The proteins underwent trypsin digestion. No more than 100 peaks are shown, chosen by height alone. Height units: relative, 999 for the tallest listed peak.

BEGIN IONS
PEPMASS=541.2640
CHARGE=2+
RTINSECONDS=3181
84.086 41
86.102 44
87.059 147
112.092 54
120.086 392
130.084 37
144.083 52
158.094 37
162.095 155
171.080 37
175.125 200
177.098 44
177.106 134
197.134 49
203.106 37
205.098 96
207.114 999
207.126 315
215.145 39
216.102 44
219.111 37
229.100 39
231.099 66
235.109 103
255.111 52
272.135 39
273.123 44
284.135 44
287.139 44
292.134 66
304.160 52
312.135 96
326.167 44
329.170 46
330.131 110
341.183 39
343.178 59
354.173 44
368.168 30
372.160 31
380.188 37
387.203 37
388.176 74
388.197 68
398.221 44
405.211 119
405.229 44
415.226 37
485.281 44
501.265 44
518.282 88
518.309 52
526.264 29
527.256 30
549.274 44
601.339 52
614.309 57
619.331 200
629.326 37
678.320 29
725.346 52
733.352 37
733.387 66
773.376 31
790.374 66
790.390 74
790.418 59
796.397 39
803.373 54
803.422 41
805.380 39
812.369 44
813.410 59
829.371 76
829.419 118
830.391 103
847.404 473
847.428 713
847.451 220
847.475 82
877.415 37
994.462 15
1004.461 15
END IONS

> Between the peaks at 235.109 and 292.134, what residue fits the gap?
A gap of 57.025 fits glycine (G), residue mass 57.021.

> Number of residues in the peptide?
Residue count: 10.

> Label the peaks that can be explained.
304.160: y2
405.211: y3
619.331: y5
733.387: y6
790.418: y7
847.428: y8
235.109: b2
292.134: b3
158.094: y1-NH3
287.139: y2-NH3
387.203: y3-H2O
388.176: y3-NH3
501.265: y4-NH3
601.339: y5-H2O
773.376: y7-NH3
829.419: y8-H2O
830.391: y8-NH3
207.114: a2
255.111: GNT-H2O internal
273.123: GNT internal

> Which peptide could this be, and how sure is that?
1. SFGGNTLTER	99%